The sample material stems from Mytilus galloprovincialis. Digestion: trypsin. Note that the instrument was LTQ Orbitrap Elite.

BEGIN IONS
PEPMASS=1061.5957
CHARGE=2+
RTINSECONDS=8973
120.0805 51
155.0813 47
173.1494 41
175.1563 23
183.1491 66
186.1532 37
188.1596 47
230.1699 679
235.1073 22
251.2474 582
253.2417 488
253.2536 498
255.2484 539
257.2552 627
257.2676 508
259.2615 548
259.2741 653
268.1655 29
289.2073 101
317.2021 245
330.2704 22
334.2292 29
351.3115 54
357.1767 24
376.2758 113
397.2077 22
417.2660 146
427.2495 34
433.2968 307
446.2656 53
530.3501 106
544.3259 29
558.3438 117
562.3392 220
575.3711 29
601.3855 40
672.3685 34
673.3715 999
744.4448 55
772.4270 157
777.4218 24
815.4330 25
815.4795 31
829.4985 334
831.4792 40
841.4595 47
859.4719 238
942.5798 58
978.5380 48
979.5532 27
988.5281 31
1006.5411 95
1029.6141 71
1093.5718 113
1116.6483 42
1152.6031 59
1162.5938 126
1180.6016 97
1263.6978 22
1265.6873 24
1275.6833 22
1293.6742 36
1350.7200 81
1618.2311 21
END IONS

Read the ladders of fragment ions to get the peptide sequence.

Since the precursor at m/z 1061.5957 has charge 2+, its neutral mass is 2121.177 Da.

y series, read from the C-terminus, starting from water plus a proton (19.018):
y1 376.2758: +357.2580 = K(+229.16)
y2 433.2968: +57.0210 = G
y3 562.3392: +129.0424 = E
y ion 829.4985: +267.1593 = a stretch that the mass alone does not identify
y ion 942.5798: +113.0813 = L/I
y ion 1029.6141: +87.0343 = S
y ion 1116.6483: +87.0342 = S
The last y ion falls 1005.54 short of MH+, which corresponds to a stretch that the mass alone does not identify

b series (read from the N-terminus; start 1.007, a proton):
b1 317.2021: +316.1948 = S with the terminal +229.16
b3 558.3438: +241.1417 = a gap that may be L/I + Q (this step gives no order)
b4 673.3715: +115.0277 = D
b6 859.4719: +186.1004 = a gap that may be S + V (this step gives no order)
b7 1006.5411: +147.0692 = F
b8 1093.5718: +87.0307 = S
b9 1180.6016: +87.0298 = S
b11 1350.7200: +170.1184 = a gap that may be A + V, or G + L/I (this step gives no order)

Between the cleavages of b 1350.7200 and y 829.4985, by the precursor mass: 57.03 = G
Between the cleavages of b 1350.7200 and y 562.3392, by the precursor mass: 210.13 = a gap that may be L/I + P (this step gives no order)

Combined: [TMT6plex]-S(241.1417 Da)D(186.1004 Da)FSSLG(210.13 Da)EGK[TMT6plex]. These steps give only the mass of each gap. Any L could be I.

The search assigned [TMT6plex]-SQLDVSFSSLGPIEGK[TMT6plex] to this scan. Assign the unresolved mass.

The gap of 241.1417 is QL, calculated 241.143.
The gap of 186.1004 is VS, calculated 186.100.
The gap of 210.13 is PI, calculated 210.137.
Peptide mass: 2121.172 Da (calculated).

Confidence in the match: high
Fragment matches:
120.0805 immonium F
230.1699 cleaved tag
268.1655 internal LGP
289.2073 a1
317.2021 b1
357.1767 internal QLD
376.2758 y1
397.2077 internal GPIE
417.2660 a2
427.2495 b2-H2O
433.2968 y2
530.3501 a3
544.3259 y3-H2O
558.3438 b3
562.3392 y3
673.3715 b4
829.4985 y6
831.4792 a6
841.4595 b6-H2O
859.4719 b6
942.5798 y7
988.5281 b7-H2O
1006.5411 b7
1029.6141 y8
1093.5718 b8
1116.6483 y9
1152.6031 a9
1162.5938 b9-H2O
1180.6016 b9
1275.6833 b10-H2O
1350.7200 b11